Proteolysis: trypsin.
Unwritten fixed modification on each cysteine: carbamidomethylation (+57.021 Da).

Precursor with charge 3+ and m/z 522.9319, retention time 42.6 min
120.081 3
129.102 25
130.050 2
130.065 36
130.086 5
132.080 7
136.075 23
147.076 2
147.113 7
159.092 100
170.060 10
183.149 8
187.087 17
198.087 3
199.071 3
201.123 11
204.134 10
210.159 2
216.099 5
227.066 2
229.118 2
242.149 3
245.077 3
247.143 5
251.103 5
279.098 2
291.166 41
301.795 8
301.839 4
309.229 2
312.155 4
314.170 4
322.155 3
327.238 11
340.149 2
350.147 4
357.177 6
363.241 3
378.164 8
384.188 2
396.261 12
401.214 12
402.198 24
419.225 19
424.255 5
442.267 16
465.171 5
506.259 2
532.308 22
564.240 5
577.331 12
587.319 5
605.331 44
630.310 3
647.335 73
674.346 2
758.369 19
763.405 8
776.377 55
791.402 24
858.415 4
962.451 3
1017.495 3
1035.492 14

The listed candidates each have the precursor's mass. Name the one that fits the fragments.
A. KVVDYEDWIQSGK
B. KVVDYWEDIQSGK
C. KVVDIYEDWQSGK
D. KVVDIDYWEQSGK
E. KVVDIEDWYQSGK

Candidate B.

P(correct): 0.99
Peak labels:
- 129.102: y1-H2O
- 130.086: y1-NH3
- 136.075: imm. Y
- 147.113: y1
- 159.092: imm. W
- 198.087: internal QS-H2O
- 201.123: internal DI-CO
- 204.134: y2
- 210.159: b2-H2O
- 216.099: internal QS
- 227.066: internal ED-H2O
- 229.118: internal DI
- 242.149: internal IQ
- 245.077: internal ED
- 251.103: internal DY-CO
- 279.098: internal DY
- 291.166: y3
- 309.229: b3-H2O
- 314.170: internal VVD
- 322.155: internal YW-CO
- 327.238: b3
- 350.147: internal YW
- 357.177: internal DIQ
- 378.164: internal VDY
- 401.214: y4-H2O
- 402.198: y4-NH3
- 419.225: y4
- 424.255: b4-H2O
- 442.267: b4
- 532.308: y5
- 577.331: a5
- 587.319: b5-H2O
- 605.331: b5
- 630.310: y6-NH3
- 647.335: y6
- 758.369: y7-H2O
- 776.377: y7
- 791.402: b6
- 962.451: y8